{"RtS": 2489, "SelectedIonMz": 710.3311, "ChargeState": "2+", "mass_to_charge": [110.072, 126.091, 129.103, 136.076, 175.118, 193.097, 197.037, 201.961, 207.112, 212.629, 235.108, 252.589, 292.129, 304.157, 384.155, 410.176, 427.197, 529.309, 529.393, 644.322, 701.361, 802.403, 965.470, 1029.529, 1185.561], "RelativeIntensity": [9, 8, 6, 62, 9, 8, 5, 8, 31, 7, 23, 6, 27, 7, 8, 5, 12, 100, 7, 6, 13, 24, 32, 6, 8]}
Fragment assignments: 175.118 is y1 +R | 529.309 is y4 +PSK(ac) | 701.361 is y6 +GD | 802.403 is y7 +T | 965.470 is y8 +Y | 1185.561 is y10 +GY | 235.108 is b2 +AY | 292.129 is b3 +G | 207.112 is a2 | 384.155 is YGY internal | 126.091 is K(ac)-17 immonium | 136.076 is Y immonium
ID: AYGYYTGDPSK(ac)R
How sure: confident, 99%
Molecular formula: C64H90N16O21
Precursor mass error: +0.7 ppm
Bonds covered: 7 of 11
From protein: Glutathione S-transferase 3, mitochondrial (Mgst3, Q9CPU4)
Organism: Mus musculus
Specificity: one end was not made by the enzyme

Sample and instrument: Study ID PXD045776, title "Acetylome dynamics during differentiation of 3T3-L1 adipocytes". Species: Mus musculus. The sample: strain: 3T3-L1; material: differentiating adipocyte cells; extract: acetyl-lysine peptide immunoaffinity enrichment. Proteolytic enzyme: trypsin. Mass spectrometer used: Q Exactive HF.